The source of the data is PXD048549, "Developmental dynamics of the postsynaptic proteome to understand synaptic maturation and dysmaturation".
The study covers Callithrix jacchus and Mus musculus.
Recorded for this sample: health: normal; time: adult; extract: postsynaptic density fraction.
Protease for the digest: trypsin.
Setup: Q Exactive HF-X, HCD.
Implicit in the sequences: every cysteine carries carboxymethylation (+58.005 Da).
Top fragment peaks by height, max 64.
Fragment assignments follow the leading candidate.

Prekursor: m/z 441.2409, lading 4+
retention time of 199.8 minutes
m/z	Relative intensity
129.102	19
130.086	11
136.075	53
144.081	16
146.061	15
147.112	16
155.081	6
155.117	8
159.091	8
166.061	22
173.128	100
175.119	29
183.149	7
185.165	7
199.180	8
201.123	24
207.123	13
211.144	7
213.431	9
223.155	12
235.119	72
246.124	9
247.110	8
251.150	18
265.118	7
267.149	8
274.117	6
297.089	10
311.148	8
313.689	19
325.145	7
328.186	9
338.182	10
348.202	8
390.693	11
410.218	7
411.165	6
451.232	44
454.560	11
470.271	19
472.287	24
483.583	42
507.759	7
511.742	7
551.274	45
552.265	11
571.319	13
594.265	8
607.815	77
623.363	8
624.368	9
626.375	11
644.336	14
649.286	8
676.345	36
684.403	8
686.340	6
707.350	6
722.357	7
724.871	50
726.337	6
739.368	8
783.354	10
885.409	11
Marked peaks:
| m/z | ion |
|---|---|
| 159.091 | imm W |
| 173.128 | a2 |
| 175.119 | y1 |
| 183.149 | int. LP-CO |
| 201.123 | b2 |
| 207.123 | int. PH-CO |
| 211.144 | int. LP |
| 223.155 | int. HL-CO |
| 235.119 | int. PH |
| 246.124 | int. SW-CO |
| 251.150 | int. HL |
| 274.117 | int. SW |
| 313.689 | y5++ |
| 338.182 | int. HLS |
| 348.202 | int. LPH |
| 451.232 | y11+++ |
| 470.271 | y4 |
| 483.583 | y12+++ |
| 507.759 | y8++ |
| 551.274 | y9++ |
| 607.815 | y10++ |
| 626.375 | y5 |
| 676.345 | y11++ |
| 724.871 | y12++ |
Peptide call: LSLPHLSWSDRPTPR
Certainty: very strong
Other candidates: none found
Chemical formula: C79H124N24O22
Calculated mass: 1760.9322 Da
Precursor mass error: +1.3 ppm
Intensity explained: 60%
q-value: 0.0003
Measured neutral mass: 1760.934 Da